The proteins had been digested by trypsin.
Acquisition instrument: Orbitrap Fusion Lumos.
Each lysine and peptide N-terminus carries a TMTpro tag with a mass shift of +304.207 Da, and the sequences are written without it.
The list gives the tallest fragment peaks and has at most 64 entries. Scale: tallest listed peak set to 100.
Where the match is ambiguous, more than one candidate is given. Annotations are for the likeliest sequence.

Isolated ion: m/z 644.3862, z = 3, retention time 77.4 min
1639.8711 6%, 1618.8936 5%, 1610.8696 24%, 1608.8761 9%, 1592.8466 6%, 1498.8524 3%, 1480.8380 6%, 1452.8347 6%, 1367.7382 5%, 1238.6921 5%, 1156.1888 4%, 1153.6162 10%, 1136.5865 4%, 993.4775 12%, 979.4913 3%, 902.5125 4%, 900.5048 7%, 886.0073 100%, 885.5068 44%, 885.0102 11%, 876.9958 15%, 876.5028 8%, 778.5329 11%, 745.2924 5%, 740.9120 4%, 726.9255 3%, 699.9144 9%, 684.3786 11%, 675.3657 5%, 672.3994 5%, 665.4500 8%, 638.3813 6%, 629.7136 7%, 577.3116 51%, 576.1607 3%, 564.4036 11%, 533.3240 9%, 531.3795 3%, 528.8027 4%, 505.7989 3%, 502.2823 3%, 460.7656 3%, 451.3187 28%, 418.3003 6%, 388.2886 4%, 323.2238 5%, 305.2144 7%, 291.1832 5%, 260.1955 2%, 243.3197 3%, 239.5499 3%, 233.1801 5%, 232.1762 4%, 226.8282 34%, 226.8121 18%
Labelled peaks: {"451.3187": "y(1) +K", "564.4036": "y(2) +L", "665.4500": "y(3) +T", "778.5329": "y(4) +L", "699.9144": "y(9)^2", "418.3003": "b(1) +L", "533.3240": "b(2) +D", "1153.6162": "b(7)", "577.3116": "b(7)^2", "1367.7382": "b(9) +LT", "684.3786": "b(9)^2", "1480.8380": "b(10) +L", "740.9120": "b(10)^2", "672.3994": "b(3)-NH3", "460.7656": "b(5)-NH3^2", "1136.5865": "b(7)-NH3", "675.3657": "b(9)-H2O^2", "1452.8347": "a(10)", "638.3813": "p-H2O^3", "305.2144": "whole tag"}
Candidates:
  LDRFTTDLTLK - near certain, 99%
Mass error: -0.9 ppm
Intensity explained: 35%
Backbone bonds with an ion: 6 of 10
Neutral mass: 1930.137 Da
Order taken from the database: R3-D7